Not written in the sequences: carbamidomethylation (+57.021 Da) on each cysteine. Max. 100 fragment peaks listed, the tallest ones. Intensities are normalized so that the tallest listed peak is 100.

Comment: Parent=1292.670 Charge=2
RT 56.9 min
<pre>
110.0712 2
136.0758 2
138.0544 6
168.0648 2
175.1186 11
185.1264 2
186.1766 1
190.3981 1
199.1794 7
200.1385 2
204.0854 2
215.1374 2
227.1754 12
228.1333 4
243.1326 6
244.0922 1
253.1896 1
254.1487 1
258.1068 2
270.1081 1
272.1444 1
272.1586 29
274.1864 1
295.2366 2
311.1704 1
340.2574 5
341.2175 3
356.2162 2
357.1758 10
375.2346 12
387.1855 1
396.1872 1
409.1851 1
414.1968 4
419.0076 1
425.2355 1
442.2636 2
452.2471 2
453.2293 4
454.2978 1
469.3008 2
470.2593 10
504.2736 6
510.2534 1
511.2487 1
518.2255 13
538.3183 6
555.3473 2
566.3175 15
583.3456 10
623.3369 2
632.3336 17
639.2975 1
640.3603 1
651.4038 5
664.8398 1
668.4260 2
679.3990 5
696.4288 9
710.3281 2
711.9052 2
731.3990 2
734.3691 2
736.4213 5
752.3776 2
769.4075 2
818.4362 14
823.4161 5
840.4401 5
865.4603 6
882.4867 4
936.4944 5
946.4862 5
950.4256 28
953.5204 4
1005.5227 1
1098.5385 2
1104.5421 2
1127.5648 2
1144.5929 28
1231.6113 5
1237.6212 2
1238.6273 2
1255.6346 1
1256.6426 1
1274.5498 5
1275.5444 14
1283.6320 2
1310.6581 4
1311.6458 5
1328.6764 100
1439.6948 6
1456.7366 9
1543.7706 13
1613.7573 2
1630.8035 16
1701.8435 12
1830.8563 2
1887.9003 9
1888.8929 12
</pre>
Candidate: ILLENLGEASSQPSPTQSVQETVR picked at isotope +1
Confidence in the match: 0.90
Calculated mass: 2582.3188 Da
Intensity explained: 71%
Backbone bonds with an ion: 21 of 23
Taxon: Homo sapiens
Residues whose order the peaks leave open: P15-T16
Fragment matches: 175.12 = y1, 199.18 = a2, 200.14 = internal-NL-CO, 215.14 = internal-LE-CO, 227.18 = b2, 228.13 = internal-NL, 243.13 = internal-LE, 244.09 = internal-EN, 258.11 = internal-QE, 274.19 = y2, 340.26 = b3, 356.22 = internal-LLE, 357.18 = internal-LEN, 375.23 = y3, 414.20 = internal-ENLG, 469.30 = b4, 470.26 = internal-LLEN, 504.27 = y4, 511.25 = internal-PSPTQ, 555.35 = a5, 566.32 = b5-NH3, 583.35 = b5, 632.33 = y5, 664.84 = y12^2, 679.40 = b6-NH3, 696.43 = b6, 731.40 = y6, 736.42 = b7-NH3, 818.44 = y7, 865.46 = b8-NH3, 882.49 = b8, 936.49 = b9-NH3, 946.49 = y8, 953.52 = b9, 1127.56 = y10-NH3, 1144.59 = y10, 1231.61 = y11, 1237.62 = b12-H2O, 1238.63 = b12-NH3, 1255.63 = b12, 1256.64 = b12 M+1, 1283.63 = precursor-NH3^2, 1310.66 = y12-H2O, 1311.65 = y12-NH3, 1328.68 = y12, 1439.69 = y13-NH3, 1456.74 = y13, 1543.77 = y14, 1613.76 = y15-NH3, 1630.80 = y15, 1701.84 = y16, 1830.86 = y17, 1887.90 = y18, 1888.89 = y18 M+1

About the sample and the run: The sample was sourced from Homo sapiens. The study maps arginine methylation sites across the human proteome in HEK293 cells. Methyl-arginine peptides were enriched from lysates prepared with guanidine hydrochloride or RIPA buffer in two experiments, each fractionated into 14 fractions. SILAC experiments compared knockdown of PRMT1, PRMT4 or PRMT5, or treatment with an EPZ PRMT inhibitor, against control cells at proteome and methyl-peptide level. The sample: strain: HEK293; material: cells; extract: total proteome; method: SILAC labelling; fraction: 02. Digestion: trypsin. Fragmented by HCD.